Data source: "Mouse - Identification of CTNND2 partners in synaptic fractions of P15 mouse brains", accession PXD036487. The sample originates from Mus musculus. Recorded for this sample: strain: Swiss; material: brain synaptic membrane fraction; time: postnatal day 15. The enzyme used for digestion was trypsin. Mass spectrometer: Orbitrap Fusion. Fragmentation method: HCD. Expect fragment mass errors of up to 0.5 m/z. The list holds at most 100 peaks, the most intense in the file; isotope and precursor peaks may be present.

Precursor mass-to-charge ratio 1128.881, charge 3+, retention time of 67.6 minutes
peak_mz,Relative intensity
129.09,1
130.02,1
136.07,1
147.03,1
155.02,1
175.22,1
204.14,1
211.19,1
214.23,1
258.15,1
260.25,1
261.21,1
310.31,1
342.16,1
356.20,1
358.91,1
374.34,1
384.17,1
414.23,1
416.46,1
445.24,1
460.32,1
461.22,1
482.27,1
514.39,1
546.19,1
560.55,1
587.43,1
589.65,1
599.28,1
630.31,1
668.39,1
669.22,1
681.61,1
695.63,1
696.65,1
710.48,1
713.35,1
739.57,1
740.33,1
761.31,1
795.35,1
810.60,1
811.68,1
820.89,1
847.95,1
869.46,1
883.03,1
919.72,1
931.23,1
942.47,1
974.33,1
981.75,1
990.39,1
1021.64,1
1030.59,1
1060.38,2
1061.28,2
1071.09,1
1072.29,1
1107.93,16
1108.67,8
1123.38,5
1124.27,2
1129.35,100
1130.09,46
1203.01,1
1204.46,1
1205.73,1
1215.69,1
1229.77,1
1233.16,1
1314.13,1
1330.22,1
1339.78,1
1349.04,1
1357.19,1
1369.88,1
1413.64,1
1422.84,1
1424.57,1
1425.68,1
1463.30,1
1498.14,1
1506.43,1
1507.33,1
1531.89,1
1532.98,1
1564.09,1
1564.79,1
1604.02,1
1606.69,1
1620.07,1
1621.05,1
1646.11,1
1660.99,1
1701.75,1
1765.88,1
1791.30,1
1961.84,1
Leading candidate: RTPM[Oxidation]FYNYTYAPEDTEVLRPYSNVSNLK
Confidence: high, 90%
Modified residues: oxidation on M4; Chemical formula: C152H226N38O48S; Calculated mass: 3383.6132 Da; Matched intensity: 4%; Bonds covered: 8 of 27; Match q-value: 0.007; Precursor neutral mass: 3383.621 Da; Residues the ladder does not order: R1-A11, P12-D14, T15-E16, V17-R19, P20-V24
Fragment annotation: 136.07 [Imm-Y]; 147.03 [y1]; 260.25 [y2]; 374.34 [y3]; 461.22 [y4]; 695.63 [y12(2+)]; 810.60 [y14(2+)]; 1021.64 [y9]; 1061.28 [a8]; 1424.57 [b11]; 1425.68 [b11 isotope]